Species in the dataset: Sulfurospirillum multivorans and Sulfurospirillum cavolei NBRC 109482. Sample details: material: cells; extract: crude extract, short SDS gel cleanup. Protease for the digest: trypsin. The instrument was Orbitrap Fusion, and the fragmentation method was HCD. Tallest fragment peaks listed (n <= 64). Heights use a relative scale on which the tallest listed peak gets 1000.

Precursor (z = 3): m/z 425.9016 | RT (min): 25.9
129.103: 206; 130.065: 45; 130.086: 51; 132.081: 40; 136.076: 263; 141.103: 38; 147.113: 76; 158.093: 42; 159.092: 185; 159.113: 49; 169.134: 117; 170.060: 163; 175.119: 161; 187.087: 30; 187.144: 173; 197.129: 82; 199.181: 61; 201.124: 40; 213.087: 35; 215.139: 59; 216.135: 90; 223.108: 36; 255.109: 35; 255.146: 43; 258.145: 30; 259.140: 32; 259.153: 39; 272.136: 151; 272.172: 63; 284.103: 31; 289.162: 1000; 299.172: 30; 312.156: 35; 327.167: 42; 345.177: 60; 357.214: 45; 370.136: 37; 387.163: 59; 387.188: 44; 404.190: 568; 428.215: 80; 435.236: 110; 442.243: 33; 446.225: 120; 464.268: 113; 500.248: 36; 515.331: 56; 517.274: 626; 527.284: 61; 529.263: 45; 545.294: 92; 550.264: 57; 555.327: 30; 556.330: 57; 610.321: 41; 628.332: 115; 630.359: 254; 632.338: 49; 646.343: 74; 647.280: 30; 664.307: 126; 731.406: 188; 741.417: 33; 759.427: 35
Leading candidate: SKETVTLIDNR
Match probability: 99%
Modified residues: none
Molecular formula: C53H94N16O20
Calculated mass: 1274.6830 Da
Cleavages seen: 9 of 10
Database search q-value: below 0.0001
Observed mass: 1274.683 Da
Explained peaks:
158.093  y1-NH3
175.119  y1
187.144  internal TL-CO
197.129  internal TL-H2O
201.124  internal TV
215.139  internal TL
216.135  b2
258.145  internal KE
259.140  y4++
272.136  y2-NH3
289.162  y2
327.167  b3-H2O
345.177  b3
387.163  y3-NH3
404.190  y3
428.215  b4-H2O
446.225  b4
500.248  y4-NH3
517.274  y4
527.284  b5-H2O
545.294  b5
628.332  b6-H2O
630.359  y5
646.343  b6
731.406  y6
741.417  b7-H2O
759.427  b7